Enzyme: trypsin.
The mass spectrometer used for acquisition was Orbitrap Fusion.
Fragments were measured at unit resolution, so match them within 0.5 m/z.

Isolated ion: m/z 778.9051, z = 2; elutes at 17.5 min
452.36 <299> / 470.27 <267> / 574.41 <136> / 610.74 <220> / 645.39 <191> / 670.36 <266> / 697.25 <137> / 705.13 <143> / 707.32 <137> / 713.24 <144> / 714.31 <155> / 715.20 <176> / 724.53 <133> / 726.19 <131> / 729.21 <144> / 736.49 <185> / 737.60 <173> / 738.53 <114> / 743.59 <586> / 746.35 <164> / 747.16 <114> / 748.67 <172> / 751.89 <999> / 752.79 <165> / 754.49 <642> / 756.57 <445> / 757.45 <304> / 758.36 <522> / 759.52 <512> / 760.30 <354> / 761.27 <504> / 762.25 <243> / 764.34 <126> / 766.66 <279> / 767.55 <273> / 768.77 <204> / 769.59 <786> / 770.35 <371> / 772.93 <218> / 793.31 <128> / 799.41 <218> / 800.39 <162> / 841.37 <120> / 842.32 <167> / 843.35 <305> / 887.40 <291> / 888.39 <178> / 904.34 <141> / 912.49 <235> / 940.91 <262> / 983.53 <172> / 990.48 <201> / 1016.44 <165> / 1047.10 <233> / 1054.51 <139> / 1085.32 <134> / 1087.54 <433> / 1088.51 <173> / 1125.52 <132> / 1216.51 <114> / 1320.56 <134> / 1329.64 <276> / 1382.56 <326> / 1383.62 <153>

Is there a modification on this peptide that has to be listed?
No, nothing to report.

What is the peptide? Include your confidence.
ARIEAEEIAAAQER [secure]

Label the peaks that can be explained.
769.59 is precursor-H2O^2+ | 743.59 is y13^2+ | 758.36 is y7 | 1087.54 is y10 | 1382.56 is b13 | 887.40 is y8 | 1329.64 is y12 | 470.27 is b4 | 670.36 is b6 | 912.49 is b8 | 799.41 is b7 | 645.39 is y6 | 888.39 is y8 iso1 | 1088.51 is y10 iso1 | 983.53 is b9 | 1016.44 is y9 | 1383.62 is b13 iso1 | 1054.51 is b10 | 574.41 is y5 | 1125.52 is b11 | 1216.51 is y11

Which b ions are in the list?
b4, b6, b7, b8, b9, b10, b11 and b13.

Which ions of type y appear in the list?
y5, y6, y7, y8, y9, y10, y11, y12 and y13.